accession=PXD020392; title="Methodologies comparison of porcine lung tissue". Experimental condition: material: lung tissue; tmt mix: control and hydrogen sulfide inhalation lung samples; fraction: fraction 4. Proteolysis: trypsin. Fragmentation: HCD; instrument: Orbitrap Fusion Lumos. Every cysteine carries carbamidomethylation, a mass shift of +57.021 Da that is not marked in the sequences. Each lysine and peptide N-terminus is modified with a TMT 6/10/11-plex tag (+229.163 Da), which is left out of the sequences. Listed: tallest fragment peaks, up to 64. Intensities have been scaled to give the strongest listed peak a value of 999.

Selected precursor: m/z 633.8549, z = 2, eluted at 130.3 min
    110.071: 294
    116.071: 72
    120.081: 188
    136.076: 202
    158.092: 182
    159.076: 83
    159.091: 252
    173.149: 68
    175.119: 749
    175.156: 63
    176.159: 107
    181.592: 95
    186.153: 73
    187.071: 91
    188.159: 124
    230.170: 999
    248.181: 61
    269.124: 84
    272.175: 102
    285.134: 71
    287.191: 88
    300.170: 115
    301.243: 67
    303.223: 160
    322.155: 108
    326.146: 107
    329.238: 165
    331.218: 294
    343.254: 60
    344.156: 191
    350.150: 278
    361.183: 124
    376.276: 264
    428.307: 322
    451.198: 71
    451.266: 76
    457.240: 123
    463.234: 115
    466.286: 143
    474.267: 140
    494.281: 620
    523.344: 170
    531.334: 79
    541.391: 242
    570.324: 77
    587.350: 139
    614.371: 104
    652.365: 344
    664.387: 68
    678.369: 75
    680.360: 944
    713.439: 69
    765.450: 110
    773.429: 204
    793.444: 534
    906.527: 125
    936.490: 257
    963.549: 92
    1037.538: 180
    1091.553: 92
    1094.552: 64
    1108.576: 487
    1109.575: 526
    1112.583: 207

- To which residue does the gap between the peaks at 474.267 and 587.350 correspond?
  Observed difference: 113.083. Matching residue: leucine or isoleucine (L/I). Residue mass: 113.084.

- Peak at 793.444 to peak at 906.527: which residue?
  The gap equals 113.083 and corresponds to leucine or isoleucine (L/I), which has a residue mass of 113.084.

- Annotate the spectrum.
  y1 (175.12), y3 (361.18), y4 (474.27), y5 (587.35), y6 (773.43), y7 (936.49), b1 (331.22), b2 (494.28), b3 (680.36), b4 (793.44), b5 (906.53), b6 (963.55), y1-NH3 (158.09), y3-NH3 (344.16), y4-NH3 (457.24), y5-NH3 (570.32), a1 (303.22), a2 (466.29), a3 (652.37), a4 (765.45), internal GE-CO (159.08), internal GE (187.07), internal WL-CO (272.18), internal WL (300.17), internal YW-CO (322.16), internal YW (350.15), internal YWL (463.23), immonium Y (136.08), immonium W (159.09), intact tag (230.17)

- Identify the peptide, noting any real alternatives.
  {"TYWLLGER": "very strong"}

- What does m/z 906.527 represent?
  Assignment for m/z 906.527: b5, i.e. the first 5 residues (TYWLL), charge 1+.

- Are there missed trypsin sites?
  The peptide contains none.